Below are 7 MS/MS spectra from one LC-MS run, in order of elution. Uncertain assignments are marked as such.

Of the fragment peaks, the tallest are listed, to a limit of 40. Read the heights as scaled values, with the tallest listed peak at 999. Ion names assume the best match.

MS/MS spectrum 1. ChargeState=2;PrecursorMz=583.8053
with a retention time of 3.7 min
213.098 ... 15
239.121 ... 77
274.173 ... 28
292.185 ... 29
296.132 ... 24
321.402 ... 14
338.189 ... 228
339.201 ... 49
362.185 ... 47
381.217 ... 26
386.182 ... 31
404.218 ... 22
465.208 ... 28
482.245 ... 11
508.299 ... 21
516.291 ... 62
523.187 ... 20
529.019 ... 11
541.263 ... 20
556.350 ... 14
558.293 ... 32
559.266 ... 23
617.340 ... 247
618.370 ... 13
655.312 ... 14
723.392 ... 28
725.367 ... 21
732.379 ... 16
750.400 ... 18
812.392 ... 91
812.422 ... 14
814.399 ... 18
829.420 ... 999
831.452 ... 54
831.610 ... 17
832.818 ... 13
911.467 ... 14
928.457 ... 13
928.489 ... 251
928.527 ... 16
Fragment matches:
- 386.182: y3-NH3
- 516.291: y4
- 541.263: int. PDTIN
- 617.340: y5
- 655.312: int. PDTINN
- 812.392: y7-NH3
- 829.420: y7
- 911.467: y8-NH3
- 928.489: y8
Hits:
- THVPDTINNR 0.90
Mass error: +10.3 ppm | From protein: EF-hand calcium-binding domain-containing protein 5 (Efcab5, A0JP43) | Precursor neutral mass: 1165.596 Da | Order not shown by the fragments: T1-H2, P4-D5, I7-R10

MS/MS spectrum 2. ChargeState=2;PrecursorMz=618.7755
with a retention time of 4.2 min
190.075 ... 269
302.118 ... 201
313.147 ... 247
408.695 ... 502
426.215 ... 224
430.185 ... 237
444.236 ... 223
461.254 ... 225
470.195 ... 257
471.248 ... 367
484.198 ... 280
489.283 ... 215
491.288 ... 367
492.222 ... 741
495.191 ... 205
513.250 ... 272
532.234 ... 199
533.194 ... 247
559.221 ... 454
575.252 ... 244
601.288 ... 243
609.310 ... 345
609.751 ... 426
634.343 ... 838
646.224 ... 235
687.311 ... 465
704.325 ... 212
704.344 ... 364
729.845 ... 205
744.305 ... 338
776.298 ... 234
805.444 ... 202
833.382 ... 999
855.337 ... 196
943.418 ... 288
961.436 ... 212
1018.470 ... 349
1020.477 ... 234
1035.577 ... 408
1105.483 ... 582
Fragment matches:
- 461.254: y3
- 533.194: b5
- 559.221: int. EQDW
- 687.311: y5-NH3
- 704.344: y5
- 776.298: b7
- 833.382: y6
- 943.418: y7-H2O
- 961.436: y7
- 1018.470: y8
- 1105.483: y9
Hits:
- MSGQEQDWQK 0.99
Mass error: +10.0 ppm | From protein: Glutamine-rich protein 2 (Qrich2, Q3V2A7) | Precursor neutral mass: 1235.536 Da | Order not shown by the fragments: Q6-D7, W8-K10

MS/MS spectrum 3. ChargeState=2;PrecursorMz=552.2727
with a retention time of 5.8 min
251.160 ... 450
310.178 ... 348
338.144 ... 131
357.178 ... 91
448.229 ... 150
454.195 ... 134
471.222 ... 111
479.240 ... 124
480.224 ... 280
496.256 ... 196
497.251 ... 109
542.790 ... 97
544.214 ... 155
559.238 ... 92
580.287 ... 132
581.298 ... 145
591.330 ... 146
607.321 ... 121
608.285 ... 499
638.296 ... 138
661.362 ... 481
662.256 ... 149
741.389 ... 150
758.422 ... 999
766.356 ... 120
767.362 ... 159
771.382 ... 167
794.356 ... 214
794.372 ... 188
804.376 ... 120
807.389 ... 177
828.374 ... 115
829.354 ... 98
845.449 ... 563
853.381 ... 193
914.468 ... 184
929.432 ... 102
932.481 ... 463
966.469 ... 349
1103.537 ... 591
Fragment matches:
- 310.178: y2
- 471.222: int. LNDQ
- 480.224: b4
- 496.256: y3
- 544.214: int. NDQW
- 580.287: a5
- 608.285: b5
- 794.356: b6
- 853.381: y6
- 966.469: y7
Hits:
- HLNDQWYK 0.80
Precursor neutral mass: 1102.531 Da

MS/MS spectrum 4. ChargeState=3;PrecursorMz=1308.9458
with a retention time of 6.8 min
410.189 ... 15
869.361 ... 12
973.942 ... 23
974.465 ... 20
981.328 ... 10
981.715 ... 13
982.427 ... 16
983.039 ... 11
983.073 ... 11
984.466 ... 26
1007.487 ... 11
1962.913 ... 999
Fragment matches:
- 1962.913: b18
Hits:
- DHTEELPSSTNATLDLHTQSLETAGSRSGPAAASNAC(+57.02)K 0.60
Precursor neutral mass: 3923.816 Da

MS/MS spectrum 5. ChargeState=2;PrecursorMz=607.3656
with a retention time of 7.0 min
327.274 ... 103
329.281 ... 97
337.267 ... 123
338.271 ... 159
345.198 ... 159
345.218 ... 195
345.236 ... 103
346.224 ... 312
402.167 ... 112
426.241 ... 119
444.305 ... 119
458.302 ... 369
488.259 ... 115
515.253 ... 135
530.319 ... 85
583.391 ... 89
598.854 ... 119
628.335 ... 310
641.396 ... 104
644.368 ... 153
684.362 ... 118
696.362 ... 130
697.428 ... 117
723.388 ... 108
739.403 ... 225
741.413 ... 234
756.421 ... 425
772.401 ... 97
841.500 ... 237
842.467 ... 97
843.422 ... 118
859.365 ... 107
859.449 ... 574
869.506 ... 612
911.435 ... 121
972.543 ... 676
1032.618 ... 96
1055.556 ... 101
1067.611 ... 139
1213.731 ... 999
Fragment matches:
- 327.274: a3
- 345.218: y3
- 458.302: y4
- 598.854: precursor-NH3 2+
- 641.396: b6
- 644.368: y6
- 739.403: b7-NH3
- 756.421: b7
- 859.449: y8
- 869.506: b8
- 972.543: y9
- 1067.611: b10
Hits:
- KLLSQADIPTK 0.99
Mass error: +7.3 ppm | From protein: EF-hand calcium-binding domain-containing protein 5 (Efcab5, A0JP43) | Precursor neutral mass: 1212.717 Da | Order not shown by the fragments: K1-L2, S4-Q5, P9-T10

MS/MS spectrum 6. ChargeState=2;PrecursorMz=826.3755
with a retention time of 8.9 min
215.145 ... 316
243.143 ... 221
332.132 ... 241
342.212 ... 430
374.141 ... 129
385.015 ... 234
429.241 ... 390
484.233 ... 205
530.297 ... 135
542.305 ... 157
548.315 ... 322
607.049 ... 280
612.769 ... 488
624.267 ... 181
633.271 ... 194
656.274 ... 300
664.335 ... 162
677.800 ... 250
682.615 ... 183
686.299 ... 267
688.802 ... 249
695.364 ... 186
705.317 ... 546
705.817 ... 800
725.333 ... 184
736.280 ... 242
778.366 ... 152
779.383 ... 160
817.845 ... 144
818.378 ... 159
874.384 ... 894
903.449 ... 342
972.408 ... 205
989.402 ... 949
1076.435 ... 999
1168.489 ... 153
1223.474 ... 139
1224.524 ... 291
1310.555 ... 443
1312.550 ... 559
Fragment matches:
- 429.241: b4
- 484.233: y4
- 686.299: y6
- 705.317: y13 2+
- 705.817: y13 2+ isotope
- 778.366: b7
- 817.845: precursor-NH3 2+
- 874.384: y8
- 989.402: y9
- 1076.435: y10
- 1168.489: b11
- 1310.555: y12
Hits:
- EIVSFSDSTSDSYSK 0.99
Mass error: +6.3 ppm | From protein: Cylicin-1 (Cylc1, A0A1B0GR13) | Precursor neutral mass: 1650.736 Da | Order not shown by the fragments: E1-I2, S8-T9, S10-D11, S12-K15

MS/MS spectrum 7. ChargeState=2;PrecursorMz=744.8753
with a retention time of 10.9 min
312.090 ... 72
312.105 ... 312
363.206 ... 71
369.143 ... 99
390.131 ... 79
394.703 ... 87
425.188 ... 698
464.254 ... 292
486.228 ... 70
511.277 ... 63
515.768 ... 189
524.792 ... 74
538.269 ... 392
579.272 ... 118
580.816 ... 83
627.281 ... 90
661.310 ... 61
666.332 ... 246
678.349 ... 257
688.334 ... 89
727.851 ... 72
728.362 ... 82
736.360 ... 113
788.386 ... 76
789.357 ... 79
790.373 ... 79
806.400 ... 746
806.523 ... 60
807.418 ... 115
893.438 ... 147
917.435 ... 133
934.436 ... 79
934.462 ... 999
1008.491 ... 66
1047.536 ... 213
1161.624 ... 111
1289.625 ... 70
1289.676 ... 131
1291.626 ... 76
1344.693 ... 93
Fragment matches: -
Hits: no confident match
Precursor neutral mass: 1487.736 Da

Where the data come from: Taxonomy: Mus musculus. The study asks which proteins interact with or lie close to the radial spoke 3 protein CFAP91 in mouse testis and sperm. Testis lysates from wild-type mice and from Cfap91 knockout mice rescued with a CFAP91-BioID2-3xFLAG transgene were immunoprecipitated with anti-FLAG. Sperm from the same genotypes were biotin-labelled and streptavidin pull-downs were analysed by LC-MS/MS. Recorded for this sample: method: nanoLC-MS/MS, timsTOF Pro. Digestion: trypsin.